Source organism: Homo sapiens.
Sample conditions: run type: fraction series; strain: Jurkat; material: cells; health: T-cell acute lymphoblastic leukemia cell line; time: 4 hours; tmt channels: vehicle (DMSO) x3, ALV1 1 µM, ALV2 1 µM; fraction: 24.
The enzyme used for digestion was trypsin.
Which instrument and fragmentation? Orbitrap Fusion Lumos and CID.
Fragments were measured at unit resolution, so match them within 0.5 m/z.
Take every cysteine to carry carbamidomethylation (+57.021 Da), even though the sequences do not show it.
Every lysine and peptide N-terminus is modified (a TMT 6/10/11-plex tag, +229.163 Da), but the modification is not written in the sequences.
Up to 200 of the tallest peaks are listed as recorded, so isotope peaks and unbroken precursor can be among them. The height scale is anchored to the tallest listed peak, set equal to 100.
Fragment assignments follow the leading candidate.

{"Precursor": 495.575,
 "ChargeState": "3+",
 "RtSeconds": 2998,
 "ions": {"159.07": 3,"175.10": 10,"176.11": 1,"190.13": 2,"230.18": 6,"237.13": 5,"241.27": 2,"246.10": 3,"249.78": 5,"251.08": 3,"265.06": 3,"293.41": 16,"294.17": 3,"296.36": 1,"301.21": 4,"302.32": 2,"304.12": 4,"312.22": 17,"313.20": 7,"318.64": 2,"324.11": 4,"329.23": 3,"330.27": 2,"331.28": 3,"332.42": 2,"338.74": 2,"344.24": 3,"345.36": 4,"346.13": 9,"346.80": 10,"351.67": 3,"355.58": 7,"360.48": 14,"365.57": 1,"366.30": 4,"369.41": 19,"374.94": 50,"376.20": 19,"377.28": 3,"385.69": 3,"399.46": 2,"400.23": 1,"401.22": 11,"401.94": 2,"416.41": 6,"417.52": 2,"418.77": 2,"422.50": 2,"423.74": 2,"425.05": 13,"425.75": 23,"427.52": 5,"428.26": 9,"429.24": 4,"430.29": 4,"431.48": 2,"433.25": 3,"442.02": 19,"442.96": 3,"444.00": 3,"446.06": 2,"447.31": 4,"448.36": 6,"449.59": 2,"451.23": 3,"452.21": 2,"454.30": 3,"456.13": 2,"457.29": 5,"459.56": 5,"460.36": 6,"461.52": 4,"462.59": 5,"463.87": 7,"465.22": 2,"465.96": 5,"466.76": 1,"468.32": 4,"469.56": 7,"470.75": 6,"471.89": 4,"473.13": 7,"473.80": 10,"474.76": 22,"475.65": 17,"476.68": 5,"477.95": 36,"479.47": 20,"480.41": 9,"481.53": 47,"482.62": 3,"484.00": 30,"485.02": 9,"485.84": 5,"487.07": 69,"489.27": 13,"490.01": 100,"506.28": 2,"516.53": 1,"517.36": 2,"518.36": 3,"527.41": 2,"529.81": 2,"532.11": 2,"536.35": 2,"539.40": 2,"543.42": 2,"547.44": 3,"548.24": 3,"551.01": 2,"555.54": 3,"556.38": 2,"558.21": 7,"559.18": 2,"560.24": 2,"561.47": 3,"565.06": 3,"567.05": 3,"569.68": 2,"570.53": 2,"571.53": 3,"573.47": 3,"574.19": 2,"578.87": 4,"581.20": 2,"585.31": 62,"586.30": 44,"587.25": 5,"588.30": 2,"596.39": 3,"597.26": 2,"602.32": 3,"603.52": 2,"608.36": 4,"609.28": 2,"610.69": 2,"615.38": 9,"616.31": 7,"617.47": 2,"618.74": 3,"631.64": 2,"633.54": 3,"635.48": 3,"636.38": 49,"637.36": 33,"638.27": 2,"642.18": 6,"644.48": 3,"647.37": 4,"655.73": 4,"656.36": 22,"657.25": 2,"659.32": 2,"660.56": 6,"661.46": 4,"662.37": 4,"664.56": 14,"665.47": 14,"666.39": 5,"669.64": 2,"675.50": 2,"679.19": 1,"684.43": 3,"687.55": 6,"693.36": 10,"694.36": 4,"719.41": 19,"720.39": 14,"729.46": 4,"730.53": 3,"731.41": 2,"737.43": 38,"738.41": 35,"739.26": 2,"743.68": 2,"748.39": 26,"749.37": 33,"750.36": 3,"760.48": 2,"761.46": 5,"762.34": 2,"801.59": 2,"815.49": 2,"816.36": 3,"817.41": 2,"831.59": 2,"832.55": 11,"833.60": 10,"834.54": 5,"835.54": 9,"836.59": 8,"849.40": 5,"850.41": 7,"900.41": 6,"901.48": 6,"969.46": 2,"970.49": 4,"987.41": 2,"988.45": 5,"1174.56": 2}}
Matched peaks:
ion	m/z
y1 +R	175.10
y2 +H	312.22
y4 +SW	585.31
y4 2+	293.41
y5 +Y	748.39
y5 2+	374.94
y6 +T	849.40
y6 2+	425.05
b3 +DSG	489.27
b4 +F	636.38
b5 +T	737.43
b5 2+	369.41
b6 +Y	900.41
b5-H2O	719.41
b5-H2O 2+	360.48
b6-H2O 2+	442.02
imm W	159.07
Peptide: DSGFTYSWHR (99%)
PTMs: only the fixed ones; Chemical formula: C65[13C]4H94N17[15N]O19; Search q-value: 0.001; Organism: Homo sapiens; Measured neutral mass: 1483.703 Da; Residues the ladder does not order: D1-G3, S7-W8